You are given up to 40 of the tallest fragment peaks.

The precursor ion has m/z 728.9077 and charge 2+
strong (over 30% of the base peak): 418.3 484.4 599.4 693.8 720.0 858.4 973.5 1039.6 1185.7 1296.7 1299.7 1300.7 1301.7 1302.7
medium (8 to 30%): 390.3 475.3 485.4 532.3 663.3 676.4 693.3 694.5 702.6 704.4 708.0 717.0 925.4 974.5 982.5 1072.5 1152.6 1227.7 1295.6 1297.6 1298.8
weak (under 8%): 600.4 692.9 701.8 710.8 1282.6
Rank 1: (tmtpro)-LGGPGGDDVLPR (99%)
Mods: a TMTpro tag on the N-terminus
Formula: C57[13C]7H106N16[15N]2O20
Calculated monoisotopic mass: 1455.8006 Da
Mass error: +0.1 ppm
Bond coverage: 8 of 11
Protein match: 6-phospho-beta-glucosidase (KY5_2803, A0A291Q7X4)
Taxon: Streptomyces formicae
Annotated peaks: 484.4 [y(4)]; 599.4 [y(5)]; 925.4 [y(9)]; 982.5 [y(10)]; 1039.6 [y(11)]; 418.3 [b(1)]; 475.3 [b(2)]; 532.3 [b(3)]; 858.4 [b(7)]; 973.5 [b(8)]; 1072.5 [b(9)]; 1185.7 [b(10)]; 1282.6 [b(11)]; 390.3 [a(1)]; 720.0 [prec-H2O^2+]; 485.4 [y(4) isotope]; 600.4 [y(5) isotope]; 974.5 [b(8) isotope]

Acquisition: The sample was sourced from Streptomyces formicae. Experimental condition: material: whole-cell biomass; medium: SFM agar; time: 5 days growth. Digestion of the proteins employed trypsin. Spectra were acquired by CID fragmentation; the instrument was Orbitrap Eclipse. MS2 resolution: low (0.5 m/z tolerance).